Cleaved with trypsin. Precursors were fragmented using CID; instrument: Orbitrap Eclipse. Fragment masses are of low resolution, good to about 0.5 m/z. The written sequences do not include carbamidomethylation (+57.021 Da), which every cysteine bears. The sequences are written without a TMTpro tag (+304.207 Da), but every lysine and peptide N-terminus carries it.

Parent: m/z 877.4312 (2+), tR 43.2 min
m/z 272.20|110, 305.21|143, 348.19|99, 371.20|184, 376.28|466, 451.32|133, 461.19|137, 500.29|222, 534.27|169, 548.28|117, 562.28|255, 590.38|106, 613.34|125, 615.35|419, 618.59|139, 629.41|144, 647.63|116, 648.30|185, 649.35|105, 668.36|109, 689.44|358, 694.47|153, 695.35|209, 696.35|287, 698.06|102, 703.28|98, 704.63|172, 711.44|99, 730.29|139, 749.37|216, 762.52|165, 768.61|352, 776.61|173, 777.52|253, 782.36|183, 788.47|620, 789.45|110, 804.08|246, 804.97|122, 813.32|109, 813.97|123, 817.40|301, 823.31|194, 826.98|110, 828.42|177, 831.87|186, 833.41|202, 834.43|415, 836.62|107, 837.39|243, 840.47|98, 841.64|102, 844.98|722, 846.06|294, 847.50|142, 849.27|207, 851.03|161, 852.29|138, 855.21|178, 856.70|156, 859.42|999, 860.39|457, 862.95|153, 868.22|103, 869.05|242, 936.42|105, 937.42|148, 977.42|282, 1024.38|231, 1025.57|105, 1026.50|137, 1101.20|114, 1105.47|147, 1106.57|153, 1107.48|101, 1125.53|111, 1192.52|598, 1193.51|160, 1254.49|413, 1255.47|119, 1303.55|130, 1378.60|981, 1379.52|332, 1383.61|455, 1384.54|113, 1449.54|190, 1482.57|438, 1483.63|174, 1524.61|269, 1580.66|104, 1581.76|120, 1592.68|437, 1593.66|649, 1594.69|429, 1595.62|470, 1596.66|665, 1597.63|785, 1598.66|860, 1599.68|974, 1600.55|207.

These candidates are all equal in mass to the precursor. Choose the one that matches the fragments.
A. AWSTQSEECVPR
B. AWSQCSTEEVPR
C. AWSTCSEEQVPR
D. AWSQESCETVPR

B, that is, AWSQCSTEEVPR. b and y ions that find a matching peak: 12 for A, 21 for B, 12 for C and 13 for D.

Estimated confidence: 99%
Ions assigned: 272.20 [y2] | 348.19 [a1] | 371.20 [y3] | 376.28 [b1] | 500.29 [y4] | 534.27 [a2] | 562.28 [b2] | 629.41 [y5] | 649.35 [b3] | 730.29 [y6] | 749.37 [a4] | 777.52 [b4] | 817.40 [y7] | 937.42 [b5] | 977.42 [y8] | 1024.38 [b6] | 1025.57 [b6 13C] | 1105.47 [y9] | 1125.53 [b7] | 1192.52 [y10] | 1193.51 [y10 13C] | 1254.49 [b8] | 1255.47 [b8 13C] | 1378.60 [y11] | 1379.52 [y11 13C] | 1383.61 [b9] | 1384.54 [b9 13C] | 1482.57 [b10] | 1483.63 [b10 13C]